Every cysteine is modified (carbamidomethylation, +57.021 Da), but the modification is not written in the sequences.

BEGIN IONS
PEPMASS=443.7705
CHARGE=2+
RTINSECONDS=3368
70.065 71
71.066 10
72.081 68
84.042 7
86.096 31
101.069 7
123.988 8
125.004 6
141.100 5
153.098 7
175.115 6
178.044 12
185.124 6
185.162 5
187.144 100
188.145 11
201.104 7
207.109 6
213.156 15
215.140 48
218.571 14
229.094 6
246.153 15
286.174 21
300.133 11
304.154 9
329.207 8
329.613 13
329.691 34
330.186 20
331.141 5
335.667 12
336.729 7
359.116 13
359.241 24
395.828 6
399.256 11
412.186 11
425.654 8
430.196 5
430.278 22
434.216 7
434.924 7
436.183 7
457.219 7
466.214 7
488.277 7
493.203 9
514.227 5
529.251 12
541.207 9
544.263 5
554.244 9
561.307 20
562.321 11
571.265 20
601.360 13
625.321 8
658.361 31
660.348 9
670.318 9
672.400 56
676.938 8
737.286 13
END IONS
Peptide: TIALELAR
Assignment confidence: low
Alternative assignments: TLALELAR [very low]
I/L variants: identical fragment masses.
Precursor neutral mass: 885.526 Da
Peaks accounted for for the first candidate:
* 86.096 = imm(L/I)
* 175.115 = y1
* 187.144 = a2
* 215.140 = b2
* 246.153 = y2
* 286.174 = b3
* 359.241 = y3
* 399.256 = b4
* 488.277 = y4
* 601.360 = y5
* 672.400 = y6

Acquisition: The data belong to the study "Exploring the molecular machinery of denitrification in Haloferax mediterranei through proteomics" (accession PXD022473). The sample was taken from Haloferax mediterranei ATCC 33500. Experimental condition: strain: R-4 (ATCC 33500); material: membrane fraction (detergent micelles); genotype: wild type; treatment: anaerobic with 50 mM nitrate (denitrifying); time: 6 days anaerobic incubation; medium: 20% salt water with 0.5% yeast extract; extract: Triton X-100 solubilised membrane proteins; method: reversed-phase peptide LC, positive ESI QTOF, Auto MS/MS. Protease: trypsin. Fragmentation = CID.